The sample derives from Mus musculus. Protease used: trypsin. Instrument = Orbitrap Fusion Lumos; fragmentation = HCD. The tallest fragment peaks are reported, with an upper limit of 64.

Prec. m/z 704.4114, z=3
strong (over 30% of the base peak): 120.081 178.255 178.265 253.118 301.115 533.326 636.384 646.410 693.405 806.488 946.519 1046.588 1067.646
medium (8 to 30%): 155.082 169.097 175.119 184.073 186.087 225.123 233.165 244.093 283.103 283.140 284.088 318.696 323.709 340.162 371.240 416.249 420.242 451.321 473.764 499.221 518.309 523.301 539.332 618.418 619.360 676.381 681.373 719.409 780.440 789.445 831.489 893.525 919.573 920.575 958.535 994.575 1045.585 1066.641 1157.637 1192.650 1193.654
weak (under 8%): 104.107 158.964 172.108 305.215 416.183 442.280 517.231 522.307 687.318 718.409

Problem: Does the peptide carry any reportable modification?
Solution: Yes, record a TMTpro tag on the N-terminus.

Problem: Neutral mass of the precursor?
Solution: Computed: 2110.212 Da. Method: (m/z − 1.00728) × 3.

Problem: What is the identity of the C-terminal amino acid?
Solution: Arginine, symbol R.

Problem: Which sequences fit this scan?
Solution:
- [TMTpro]-DLLGQDVFLIGPPGPLR [0.99]

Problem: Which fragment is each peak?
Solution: 693.41: y7 | 646.41: b3 | 946.52: b6 | 636.38: y6 | 120.08: imm(F) | 533.33: b2 | 806.49: y8 | 301.12: internal-GQD | 1046.59: b7 13C | 1045.59: b7 | 420.24: b1 | 539.33: y5 | 318.70: y6^2 | 919.57: y9 | 1066.64: y10 | 244.09: internal-QD | 1193.65: b8 13C | 186.09: internal-GQ | 831.49: b5 | 619.36: y6-NH3 | 1192.65: b8 | 175.12: y1 | 155.08: internal-GP | 676.38: y7-NH3 | 618.42: a3 | 442.28: y4 | 522.31: y5-NH3 | 305.22: tag ion